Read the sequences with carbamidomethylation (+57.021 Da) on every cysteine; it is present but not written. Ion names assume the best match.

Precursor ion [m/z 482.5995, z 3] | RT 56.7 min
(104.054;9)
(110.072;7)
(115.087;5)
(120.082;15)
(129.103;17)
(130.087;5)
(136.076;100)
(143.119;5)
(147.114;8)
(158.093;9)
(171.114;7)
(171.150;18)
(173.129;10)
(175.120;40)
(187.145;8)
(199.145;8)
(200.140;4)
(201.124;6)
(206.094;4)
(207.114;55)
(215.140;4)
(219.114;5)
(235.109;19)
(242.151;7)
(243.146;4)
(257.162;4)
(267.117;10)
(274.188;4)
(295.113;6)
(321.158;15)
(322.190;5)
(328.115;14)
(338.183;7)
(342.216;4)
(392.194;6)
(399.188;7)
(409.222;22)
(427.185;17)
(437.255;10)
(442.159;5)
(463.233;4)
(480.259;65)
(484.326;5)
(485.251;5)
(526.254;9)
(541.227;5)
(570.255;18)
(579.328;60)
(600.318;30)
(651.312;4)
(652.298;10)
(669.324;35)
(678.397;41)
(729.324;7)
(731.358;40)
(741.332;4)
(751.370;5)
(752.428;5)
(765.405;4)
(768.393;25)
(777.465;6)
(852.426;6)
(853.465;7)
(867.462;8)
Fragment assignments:
136.076	Imm-Y
143.119	VA-CO internal
158.093	y1-NH3
171.114	VA internal
171.150	VV-CO internal
175.120	y1
199.145	VV internal
207.114	AY-CO internal
219.114	b4-H2O^2
235.109	AY internal
242.151	VAA internal
243.146	b2
321.158	y2-NH3
322.190	b3-H2O
328.115	PDD internal
338.183	y2
392.194	y3-NH3
409.222	y3
427.185	PDDV internal
442.159	NPDD internal
463.233	y4-NH3
480.259	y4
526.254	PDDVV internal
570.255	b5
579.328	y5
651.312	b6-H2O
652.298	b6-NH3
669.324	b6
678.397	y6
751.370	b7-NH3
768.393	b7
777.465	y7
867.462	b8
First choice: KNPDDVVVVAAYR - 99%
Modifications: none; Mass error: +6.4 ppm; Bonds covered: 9 of 12; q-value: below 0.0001; From protein: acetyl-CoA C-acyltransferase (FOX3, Q5AJ90); Residues: 10-22; Organism: Candida albicans; Residues the ladder does not order: K1-N2, P3-D5

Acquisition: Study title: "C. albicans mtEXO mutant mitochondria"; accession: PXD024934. The material is from Candida albicans. Recorded for this sample: material: isolated mitochondria; extract: FASP trypsin digest. Proteins were cut into peptides with trypsin. These are HCD spectra acquired on LTQ Orbitrap Elite.